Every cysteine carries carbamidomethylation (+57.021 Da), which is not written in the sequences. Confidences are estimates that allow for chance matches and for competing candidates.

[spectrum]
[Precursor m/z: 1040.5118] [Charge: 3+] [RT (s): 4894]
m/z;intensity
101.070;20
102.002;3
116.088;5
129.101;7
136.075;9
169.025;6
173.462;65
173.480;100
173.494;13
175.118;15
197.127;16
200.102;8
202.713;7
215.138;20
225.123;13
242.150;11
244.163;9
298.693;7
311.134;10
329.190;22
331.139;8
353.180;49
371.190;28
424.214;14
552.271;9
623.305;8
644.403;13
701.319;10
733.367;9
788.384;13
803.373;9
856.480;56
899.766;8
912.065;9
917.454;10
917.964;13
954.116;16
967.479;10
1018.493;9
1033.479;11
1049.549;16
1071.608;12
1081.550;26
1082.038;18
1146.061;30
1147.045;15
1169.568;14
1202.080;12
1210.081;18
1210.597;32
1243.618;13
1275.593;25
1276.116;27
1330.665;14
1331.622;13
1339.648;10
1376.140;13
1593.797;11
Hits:
#1 ELQAQMQETQVQIQM[Oxidation]DMSKPDLTAALR: 50%
#2 ELQAQMQETQVQIQMDM[Oxidation]SKPDLTAALR: 35%
These differ only in where the modification sits.
Marked peaks (top candidate): Imm-Q 101.070; y1 175.118; a2 215.138; b2-H2O 225.123; int. AQM 331.139; b3-H2O 353.180; b3 371.190; b4-H2O 424.214; b5-H2O 552.271; y6 644.403; b6 701.319; y8 856.480; y16++ 917.454; y19-CH4SO++ 1049.549; y10 1071.608; y19++ 1081.550; y20++ 1146.061; y21++ 1210.081; y22-CH4SO++ 1243.618; y22++ 1275.593; y23++ 1339.648

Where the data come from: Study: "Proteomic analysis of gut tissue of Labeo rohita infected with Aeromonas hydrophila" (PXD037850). The sample originates from Labeo rohita. Protein cleavage by trypsin. Note that the data were acquired on Orbitrap Fusion with HCD fragmentation.